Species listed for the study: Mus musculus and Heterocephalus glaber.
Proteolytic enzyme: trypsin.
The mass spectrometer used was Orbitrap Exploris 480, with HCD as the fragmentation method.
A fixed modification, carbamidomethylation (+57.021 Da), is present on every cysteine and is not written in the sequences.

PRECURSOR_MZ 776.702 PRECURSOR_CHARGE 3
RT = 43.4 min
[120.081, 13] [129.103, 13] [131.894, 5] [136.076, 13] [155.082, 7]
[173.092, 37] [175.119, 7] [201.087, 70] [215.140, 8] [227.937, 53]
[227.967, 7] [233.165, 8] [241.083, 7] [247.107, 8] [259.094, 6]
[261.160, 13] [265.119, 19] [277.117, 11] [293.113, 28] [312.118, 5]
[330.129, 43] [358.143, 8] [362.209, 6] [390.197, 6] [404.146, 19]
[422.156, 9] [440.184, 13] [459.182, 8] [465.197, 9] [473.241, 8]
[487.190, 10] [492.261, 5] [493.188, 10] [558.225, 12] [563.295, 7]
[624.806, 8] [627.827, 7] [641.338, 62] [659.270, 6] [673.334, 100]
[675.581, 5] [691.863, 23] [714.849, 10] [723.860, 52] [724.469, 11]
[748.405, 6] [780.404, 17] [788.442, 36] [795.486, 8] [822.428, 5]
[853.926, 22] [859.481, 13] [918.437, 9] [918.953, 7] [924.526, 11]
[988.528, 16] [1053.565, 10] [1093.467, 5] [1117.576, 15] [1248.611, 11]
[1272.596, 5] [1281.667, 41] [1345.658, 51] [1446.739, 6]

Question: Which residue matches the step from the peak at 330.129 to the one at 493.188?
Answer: The peaks are 163.059 apart, matching tyrosine (Y) with residue mass 163.063.

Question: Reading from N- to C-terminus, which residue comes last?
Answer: Arginine (R)

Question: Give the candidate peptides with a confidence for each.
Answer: AEEYEFLTPMEEAPKGM(ox)LAR, probability 0.99

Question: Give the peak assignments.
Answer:
ion	m/z
F immonium	120.081
Y immonium	136.076
a2	173.092
y1	175.119
b2	201.087
internal LT	215.140
internal FL-CO	233.165
internal EE-H2O	241.083
internal EE	259.094
internal FL	261.160
internal EY-CO	265.119
internal EF	277.117
internal EY	293.113
b3-H2O	312.118
b3	330.129
internal PME	358.143
internal FLT	362.209
internal EEY-H2O	404.146
internal EEY	422.156
internal YEF	440.184
a4	465.197
b4	493.188
internal PMEEA	558.225
y5	563.295
y11^2	624.806
y12-CH4SO^2	641.338
y12^2	673.334
y13-CH4SO^2	691.863
y13-H2O^2	714.849
y13^2	723.860
y14-CH4SO^2	748.405
y14^2	780.404
y7	788.442
y8-CH4SO	795.486
y15^2	853.926
y8	859.481
y16^2	918.437
y9-CH4SO	924.526
y9	988.528
y10-CH4SO	1053.565
y10	1117.576
y11	1248.611
y12-CH4SO	1281.667
y12	1345.658

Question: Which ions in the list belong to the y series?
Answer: y1, y5, y7, y8, y9, y10, y11, y12, y13, y14, y15 and y16.

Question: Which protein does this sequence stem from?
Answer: Rho GDP-dissociation inhibitor 1 (Arhgdia, Q99PT1, Mus musculus), residues 153 to 172 (shared; other genes: 1).